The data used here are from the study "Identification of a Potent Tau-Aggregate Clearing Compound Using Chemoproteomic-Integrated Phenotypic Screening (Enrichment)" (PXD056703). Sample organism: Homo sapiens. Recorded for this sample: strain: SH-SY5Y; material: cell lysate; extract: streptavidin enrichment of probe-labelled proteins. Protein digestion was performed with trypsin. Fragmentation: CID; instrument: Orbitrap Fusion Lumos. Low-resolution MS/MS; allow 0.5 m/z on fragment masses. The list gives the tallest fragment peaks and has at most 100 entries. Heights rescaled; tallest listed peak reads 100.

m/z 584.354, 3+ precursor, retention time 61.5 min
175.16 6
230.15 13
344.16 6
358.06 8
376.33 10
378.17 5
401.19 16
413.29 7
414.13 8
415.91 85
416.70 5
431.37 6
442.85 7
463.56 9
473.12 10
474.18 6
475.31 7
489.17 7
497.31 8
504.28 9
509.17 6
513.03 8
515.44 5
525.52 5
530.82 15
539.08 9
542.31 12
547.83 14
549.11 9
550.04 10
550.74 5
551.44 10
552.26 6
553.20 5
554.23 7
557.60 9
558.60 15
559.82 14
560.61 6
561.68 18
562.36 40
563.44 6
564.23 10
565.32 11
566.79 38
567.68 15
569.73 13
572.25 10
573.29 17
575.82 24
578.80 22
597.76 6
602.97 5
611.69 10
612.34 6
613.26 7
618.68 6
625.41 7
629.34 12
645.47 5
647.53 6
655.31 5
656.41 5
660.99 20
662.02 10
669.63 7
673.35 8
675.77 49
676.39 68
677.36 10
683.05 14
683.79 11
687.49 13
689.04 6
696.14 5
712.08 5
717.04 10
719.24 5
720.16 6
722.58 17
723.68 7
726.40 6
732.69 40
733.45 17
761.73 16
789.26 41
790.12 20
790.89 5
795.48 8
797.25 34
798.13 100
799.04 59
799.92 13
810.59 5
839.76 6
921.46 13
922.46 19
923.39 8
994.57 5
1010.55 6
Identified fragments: 175.16 y1+ +R; 401.19 y3+ +LL; 629.34 y5+ +VE; 921.46 y7+ +YE; 415.91 b3++ +[TMT6plex]-KK[TMT6plex]D; 611.69 b6++ +YEV; 675.77 b7++ +E; 732.69 b8++ +L; 789.26 b9++ +L; 687.49 a2+
Leading candidate: [TMT6plex]-KK[TMT6plex]DYEVELLR
Confidence in the match: moderate, 65%
Other possibilities: K[TMT6plex]K[TMT6plex]DYEVELLR - very weak, 20%; none of these - very weak, 15%
Neutral mass: 1750.040 Da